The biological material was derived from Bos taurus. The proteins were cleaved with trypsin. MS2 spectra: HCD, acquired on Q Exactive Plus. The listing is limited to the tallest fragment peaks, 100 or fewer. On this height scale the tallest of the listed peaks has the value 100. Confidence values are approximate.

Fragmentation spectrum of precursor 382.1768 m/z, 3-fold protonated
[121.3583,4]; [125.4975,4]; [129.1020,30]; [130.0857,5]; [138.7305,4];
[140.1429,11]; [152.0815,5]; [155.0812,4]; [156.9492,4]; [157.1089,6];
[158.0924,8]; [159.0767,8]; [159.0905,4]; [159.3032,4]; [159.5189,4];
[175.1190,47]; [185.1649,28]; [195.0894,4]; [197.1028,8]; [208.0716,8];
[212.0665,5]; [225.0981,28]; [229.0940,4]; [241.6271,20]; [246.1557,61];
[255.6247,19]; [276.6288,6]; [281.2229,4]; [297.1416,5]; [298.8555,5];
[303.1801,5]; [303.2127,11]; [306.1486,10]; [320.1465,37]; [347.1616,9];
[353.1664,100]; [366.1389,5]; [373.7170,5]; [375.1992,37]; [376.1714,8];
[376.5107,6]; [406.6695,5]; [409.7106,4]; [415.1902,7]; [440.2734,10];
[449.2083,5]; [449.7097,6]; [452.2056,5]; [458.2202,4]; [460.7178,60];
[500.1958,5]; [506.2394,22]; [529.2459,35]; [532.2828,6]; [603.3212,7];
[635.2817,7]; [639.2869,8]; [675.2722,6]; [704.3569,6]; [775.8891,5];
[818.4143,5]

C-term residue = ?
Arginine (R)

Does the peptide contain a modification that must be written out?
No modifications to list.

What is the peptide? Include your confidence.
SHREEMEAR (99%)

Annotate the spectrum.
y1-H2O+	157.11
y1-NH3+	158.09
y1+	175.12
a2+	197.10
b2+	225.10
y2+	246.16
b4++	255.62
b5++	320.15
y8+++	353.17
y3+	375.20
prec-H2O+++	376.17
y7-NH3++	452.21
y7++	460.72
y4+	506.24
y8++	529.25
y5+	635.28
b5+	639.29